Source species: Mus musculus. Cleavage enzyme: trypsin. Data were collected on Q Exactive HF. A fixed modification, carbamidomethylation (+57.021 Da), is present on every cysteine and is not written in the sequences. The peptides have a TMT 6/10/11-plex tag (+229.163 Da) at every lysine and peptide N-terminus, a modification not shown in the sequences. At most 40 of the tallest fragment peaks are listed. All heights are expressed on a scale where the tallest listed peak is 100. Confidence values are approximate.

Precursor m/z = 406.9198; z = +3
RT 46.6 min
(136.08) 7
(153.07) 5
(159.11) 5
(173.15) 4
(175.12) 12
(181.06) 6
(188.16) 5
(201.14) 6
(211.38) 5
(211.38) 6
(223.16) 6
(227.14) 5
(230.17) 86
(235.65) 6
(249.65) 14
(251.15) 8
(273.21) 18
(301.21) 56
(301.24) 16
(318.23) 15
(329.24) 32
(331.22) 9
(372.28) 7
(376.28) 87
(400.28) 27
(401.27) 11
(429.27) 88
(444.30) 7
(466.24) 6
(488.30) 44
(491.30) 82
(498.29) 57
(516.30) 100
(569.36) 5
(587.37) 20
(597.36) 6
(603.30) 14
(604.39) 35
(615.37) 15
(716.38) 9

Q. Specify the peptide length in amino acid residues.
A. A total of 7 residues.

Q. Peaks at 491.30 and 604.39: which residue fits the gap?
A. The gap amounts to 113.09; the matching residue is leucine or isoleucine (L/I) at residue mass 113.08.

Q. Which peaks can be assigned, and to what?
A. whole tag = 230.17 | a(1) = 273.21 | b(1) = 301.21 | y(1) = 376.28 | a(2) = 401.27 | b(2) = 429.27 | a(3) = 488.30 | y(2) = 491.30 | b(3)-H2O = 498.29 | b(3) = 516.30 | a(4) = 587.37 | b(4)-H2O = 597.36 | y(3) = 604.39 | b(4) = 615.37

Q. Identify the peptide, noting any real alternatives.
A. AQSVIDK (0.99)

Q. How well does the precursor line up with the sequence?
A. The calculated value is m/z 406.9201, and the resulting error is -0.8 ppm.

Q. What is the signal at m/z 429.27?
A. Ion b(2) is the peak at m/z 429.27: the first 2 residues (AQ), charge 1+.

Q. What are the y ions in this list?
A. y1, y2 and y3.

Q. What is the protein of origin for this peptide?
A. Apolipoprotein A-I (Apoa1, Q58EV2), residues 184 to 190.